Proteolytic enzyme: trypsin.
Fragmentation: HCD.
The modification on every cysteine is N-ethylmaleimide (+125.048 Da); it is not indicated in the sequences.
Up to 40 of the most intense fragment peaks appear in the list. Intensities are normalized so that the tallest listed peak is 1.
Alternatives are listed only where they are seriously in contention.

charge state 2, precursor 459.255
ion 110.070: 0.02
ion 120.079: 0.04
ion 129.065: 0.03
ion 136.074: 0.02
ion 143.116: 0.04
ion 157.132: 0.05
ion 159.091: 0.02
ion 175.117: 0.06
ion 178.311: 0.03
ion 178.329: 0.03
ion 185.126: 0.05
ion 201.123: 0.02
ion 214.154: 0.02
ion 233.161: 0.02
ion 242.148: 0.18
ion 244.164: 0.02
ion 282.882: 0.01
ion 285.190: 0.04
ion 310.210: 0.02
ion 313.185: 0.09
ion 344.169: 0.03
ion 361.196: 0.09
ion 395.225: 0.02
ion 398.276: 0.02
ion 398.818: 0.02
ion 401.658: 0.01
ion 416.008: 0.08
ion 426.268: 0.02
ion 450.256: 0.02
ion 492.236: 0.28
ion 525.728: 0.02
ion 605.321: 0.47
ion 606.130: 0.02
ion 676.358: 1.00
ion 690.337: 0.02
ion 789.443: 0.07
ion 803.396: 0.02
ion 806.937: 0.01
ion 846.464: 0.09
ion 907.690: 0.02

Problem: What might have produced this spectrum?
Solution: AGIALMWR
Estimated confidence: confident, 99%

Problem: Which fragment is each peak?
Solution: 129.065 b2, 157.132 internal IA-CO, 159.091 imm. W, 175.117 y1, 185.126 internal IA, 214.154 a3, 242.148 b3, 285.190 a4, 313.185 b4, 344.169 y2-NH3, 361.196 y2, 395.225 y6++, 398.276 a5, 426.268 b5, 450.256 precursor-H2O++, 492.236 y3, 605.321 y4, 676.358 y5, 789.443 y6, 846.464 y7

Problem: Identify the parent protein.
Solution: 6-phosphogluconate dehydrogenase, decarboxylating (YALI1_B20462g, A0A1D8N7Z3, Yarrowia lipolytica), residues 362 to 369; the same sequence is also encoded elsewhere (other genes: 5).

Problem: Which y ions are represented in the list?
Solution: y1, y2, y3, y4, y5, y6 and y7.